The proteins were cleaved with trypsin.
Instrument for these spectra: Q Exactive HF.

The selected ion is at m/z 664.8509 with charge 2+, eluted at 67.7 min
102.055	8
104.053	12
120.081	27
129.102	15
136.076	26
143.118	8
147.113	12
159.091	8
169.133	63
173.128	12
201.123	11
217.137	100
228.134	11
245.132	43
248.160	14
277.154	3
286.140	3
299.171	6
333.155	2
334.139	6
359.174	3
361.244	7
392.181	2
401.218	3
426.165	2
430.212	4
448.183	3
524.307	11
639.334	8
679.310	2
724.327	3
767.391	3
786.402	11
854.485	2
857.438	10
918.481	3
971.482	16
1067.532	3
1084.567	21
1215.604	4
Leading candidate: IMLNAFDYLTK - 99%
Modified residues: none
Theoretical neutral mass: 1327.6846 Da
Error: +2.0 ppm
Intensity explained: 75%
Precursor neutral mass: 1327.687 Da
Order not shown by the fragments: none
Peak annotations: M immonium (104.053), F immonium (120.081), y1-H2O (129.102), Y immonium (136.076), y1 (147.113), a2 (217.137), int(LN) (228.134), b2 (245.132), y2 (248.160), int(YL) (277.154), int(LNA) (299.171), int(NAF) (333.155), int(AFD) (334.139), int(MLN) (359.174), y3 (361.244), int(DYL) (392.181), int(FDY) (426.165), int(MLNA) (430.212), int(NAFD) (448.183), y4 (524.307), y5 (639.334), y6 (786.402), y7 (857.438), y8 (971.482), y9-NH3 (1067.532), y9 (1084.567), y10 (1215.604)